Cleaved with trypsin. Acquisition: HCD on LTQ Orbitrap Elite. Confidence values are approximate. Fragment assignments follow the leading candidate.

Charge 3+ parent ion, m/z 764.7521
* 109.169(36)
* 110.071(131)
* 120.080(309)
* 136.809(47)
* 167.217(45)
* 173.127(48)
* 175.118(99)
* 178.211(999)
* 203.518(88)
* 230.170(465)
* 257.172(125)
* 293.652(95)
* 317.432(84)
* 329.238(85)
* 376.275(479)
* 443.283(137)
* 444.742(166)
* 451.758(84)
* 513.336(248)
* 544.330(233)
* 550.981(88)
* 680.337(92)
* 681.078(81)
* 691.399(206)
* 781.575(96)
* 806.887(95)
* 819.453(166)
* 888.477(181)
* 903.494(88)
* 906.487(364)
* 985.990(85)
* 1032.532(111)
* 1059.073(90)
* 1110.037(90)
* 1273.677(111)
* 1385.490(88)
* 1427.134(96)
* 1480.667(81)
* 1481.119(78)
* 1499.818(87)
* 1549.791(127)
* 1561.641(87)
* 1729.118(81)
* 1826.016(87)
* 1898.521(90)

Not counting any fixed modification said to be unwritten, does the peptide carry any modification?
Yes, this peptide carries a TMT 6/10/11-plex tag on the N-terminus and a TMT 6/10/11-plex tag on K16.

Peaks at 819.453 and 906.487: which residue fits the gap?
The gap is 87.034, which matches serine (S), residue mass 87.032.

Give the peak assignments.
110.071 immonium H
120.080 immonium F
230.170 whole tag
257.172 y2^2+
329.238 b1
376.275 y1
443.283 b2
513.336 y2
544.330 b3
691.399 b4
819.453 b5
888.477 b6-H2O
903.494 y5
906.487 b6
1032.532 y6
1273.677 y9

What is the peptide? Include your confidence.
(+229.16)-VNTFQSIAGLEENFHK(+229.16)
Chance of being right: 99%

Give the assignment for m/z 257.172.
That peak, m/z 257.172, is y2^2+: the last 2 residues (HK), charge 2+.